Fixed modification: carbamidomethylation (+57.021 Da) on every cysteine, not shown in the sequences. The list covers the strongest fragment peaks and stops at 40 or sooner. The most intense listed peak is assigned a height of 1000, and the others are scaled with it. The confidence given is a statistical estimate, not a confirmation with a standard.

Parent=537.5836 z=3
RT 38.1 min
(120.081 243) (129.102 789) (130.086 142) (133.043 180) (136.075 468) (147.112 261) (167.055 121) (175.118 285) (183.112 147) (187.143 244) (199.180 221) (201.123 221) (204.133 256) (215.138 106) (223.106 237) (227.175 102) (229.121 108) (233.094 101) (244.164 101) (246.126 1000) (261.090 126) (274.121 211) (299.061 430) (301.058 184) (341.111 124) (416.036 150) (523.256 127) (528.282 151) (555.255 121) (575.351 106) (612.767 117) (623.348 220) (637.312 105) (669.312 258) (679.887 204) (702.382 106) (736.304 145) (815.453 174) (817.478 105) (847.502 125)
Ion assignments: y1 147.112, y2 204.133, y9²⁺ 555.255, y10²⁺ 612.767, y11²⁺ 669.312, b2 274.121, y1-H2O 129.102, y1-NH3 130.086, y9-CH4SO²⁺ 523.256, y11-CH4SO²⁺ 637.312, a1 133.043, a2 246.126
Best hit: CIIDICM(+15.99)NQKDGK
How sure: 0.90
Molecular formula: C64H111N19O23S3 | Monoisotopic mass: 1609.7262 Da | Error: +1.7 ppm | Explained intensity: 41% | Bonds covered: 5 of 12 | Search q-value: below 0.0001 | Neutral mass: 1609.729 Da

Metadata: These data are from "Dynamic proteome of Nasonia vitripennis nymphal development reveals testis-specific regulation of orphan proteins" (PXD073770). Species of origin: Nasonia vitripennis. Protein cleavage by trypsin. MS/MS acquired on Q Exactive HF.